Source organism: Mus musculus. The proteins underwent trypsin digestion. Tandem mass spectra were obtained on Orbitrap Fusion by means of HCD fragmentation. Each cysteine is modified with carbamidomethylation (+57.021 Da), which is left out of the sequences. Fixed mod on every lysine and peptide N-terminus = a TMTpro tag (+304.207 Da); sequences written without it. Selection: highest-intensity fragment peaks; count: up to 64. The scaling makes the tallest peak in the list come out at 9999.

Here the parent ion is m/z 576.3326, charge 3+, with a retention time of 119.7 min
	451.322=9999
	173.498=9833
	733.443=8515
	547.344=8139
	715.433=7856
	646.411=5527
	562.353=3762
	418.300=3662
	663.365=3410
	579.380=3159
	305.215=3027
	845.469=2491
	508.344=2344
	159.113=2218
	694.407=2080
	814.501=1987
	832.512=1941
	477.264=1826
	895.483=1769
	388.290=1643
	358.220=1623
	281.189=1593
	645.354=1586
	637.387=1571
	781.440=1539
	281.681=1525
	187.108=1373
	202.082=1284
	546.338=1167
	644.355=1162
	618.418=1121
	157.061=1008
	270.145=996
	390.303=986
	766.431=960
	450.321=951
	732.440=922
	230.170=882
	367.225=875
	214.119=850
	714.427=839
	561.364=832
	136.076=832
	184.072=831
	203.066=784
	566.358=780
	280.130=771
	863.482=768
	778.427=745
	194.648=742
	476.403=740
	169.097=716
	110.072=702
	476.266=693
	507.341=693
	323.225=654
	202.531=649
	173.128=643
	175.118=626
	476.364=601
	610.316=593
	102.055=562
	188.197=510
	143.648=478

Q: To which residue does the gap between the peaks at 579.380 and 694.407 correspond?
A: The spacing of 115.027 matches aspartate (D), whose residue mass is 115.027.

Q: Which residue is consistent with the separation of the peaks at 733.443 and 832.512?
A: The difference is 99.069, which corresponds to valine (V), residue mass 99.068.

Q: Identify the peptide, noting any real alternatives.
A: LEVSVNSDQK
Certainty: firm
Lower-ranked matches: n/a

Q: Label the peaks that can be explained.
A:
immonium E 102.055
internal-VS-CO 159.113
internal-VS-H2O 169.097
internal-NS-H2O 184.072
internal-VS 187.108
internal-NS 202.082
internal-SD 203.066
internal-VN 214.119
y(2)-NH3++ 281.681
intact tag 305.215
a(1)+ 390.303
b(1)+ 418.300
y(1)+ 451.322
b(2)+ 547.344
y(2)-NH3+ 562.353
y(2)+ 579.380
a(3)+ 618.418
b(3)+ 646.411
y(3)+ 694.407
b(4)-H2O+ 715.433
b(4)+ 733.443
y(4)+ 781.440
b(5)-H2O+ 814.501
b(5)+ 832.512
y(5)+ 895.483
Looks chimeric with: GDVSISVEEGK [z=3] - b(2)+ 477.264, y(2)+ 508.344, y(3)+ 637.387, b(4)+ 663.365, y(4)+ 766.431, b(6)+ 863.482